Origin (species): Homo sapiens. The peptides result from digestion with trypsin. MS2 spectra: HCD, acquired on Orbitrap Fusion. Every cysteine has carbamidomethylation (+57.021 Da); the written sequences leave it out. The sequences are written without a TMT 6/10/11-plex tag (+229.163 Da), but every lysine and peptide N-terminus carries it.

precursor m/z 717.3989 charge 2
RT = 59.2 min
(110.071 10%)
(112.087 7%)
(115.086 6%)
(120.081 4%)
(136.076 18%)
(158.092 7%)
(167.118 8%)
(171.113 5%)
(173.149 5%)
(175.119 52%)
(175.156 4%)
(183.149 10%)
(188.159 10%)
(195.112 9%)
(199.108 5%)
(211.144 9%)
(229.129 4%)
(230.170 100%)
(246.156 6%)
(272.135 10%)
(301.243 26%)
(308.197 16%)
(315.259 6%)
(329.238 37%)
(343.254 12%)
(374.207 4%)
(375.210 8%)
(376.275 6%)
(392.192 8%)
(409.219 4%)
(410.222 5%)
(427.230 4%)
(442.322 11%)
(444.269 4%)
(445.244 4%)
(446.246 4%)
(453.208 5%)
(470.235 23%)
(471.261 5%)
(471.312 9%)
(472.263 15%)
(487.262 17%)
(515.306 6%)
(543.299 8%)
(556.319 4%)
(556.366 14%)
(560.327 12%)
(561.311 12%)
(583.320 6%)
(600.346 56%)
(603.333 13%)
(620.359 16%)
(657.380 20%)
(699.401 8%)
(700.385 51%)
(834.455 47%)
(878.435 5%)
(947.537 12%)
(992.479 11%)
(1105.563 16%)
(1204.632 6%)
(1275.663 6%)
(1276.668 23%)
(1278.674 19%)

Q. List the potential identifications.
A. VINYDLPTNR
Confidence: 0.99

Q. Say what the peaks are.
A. intact tag 230.170 | y5 600.346 | y1 175.119 | b5 834.455 | b1 329.238 | a1 301.243 | y4-NH3 470.235 | immonium Y 136.076 | y4 487.262 | y9 1105.563 | b3 556.366 | b6 947.537 | b2 442.322 | y8 992.479 | LP-CO internal 183.149 | y2-NH3 272.135 | LP internal 211.144 | immonium R-NH3 112.087 | y1-NH3 158.092 | y5-NH3 583.320 | PT-CO internal 171.113 | y7 878.435 | PT internal 199.108